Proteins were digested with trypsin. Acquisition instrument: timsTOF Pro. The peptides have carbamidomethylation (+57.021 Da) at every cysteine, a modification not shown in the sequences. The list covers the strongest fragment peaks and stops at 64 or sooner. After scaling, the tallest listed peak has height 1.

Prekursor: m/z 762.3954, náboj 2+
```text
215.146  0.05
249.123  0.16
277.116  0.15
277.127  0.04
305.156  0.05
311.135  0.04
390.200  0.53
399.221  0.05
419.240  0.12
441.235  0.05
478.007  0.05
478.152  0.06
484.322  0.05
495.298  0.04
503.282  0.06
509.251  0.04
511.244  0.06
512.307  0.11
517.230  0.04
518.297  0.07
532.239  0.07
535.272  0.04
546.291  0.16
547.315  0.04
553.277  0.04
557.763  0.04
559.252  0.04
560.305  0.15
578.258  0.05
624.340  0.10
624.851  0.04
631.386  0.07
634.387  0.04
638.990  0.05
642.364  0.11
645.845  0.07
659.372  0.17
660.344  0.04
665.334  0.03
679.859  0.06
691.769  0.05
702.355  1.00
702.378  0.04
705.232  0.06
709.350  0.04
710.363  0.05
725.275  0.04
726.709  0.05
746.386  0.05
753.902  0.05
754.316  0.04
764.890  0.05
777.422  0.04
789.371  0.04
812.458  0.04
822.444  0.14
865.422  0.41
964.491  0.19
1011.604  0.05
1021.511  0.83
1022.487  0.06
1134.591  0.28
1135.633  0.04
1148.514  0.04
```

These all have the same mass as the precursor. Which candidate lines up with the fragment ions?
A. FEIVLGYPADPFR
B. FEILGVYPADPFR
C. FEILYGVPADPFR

(B)

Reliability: firm, 99%
Labelled peaks:
m/z 249.123: a2+
m/z 277.116: b2+
m/z 305.156: y2-NH3+
m/z 390.200: b3+
m/z 419.240: y3+
m/z 503.282: b4+
m/z 560.305: b5+
m/z 624.340: y11++
m/z 659.372: b6+
m/z 679.859: y12-H2O++
m/z 702.355: y6+
m/z 822.444: b7+
m/z 865.422: y7+
m/z 964.491: y8+
m/z 1021.511: y9+
m/z 1134.591: y10+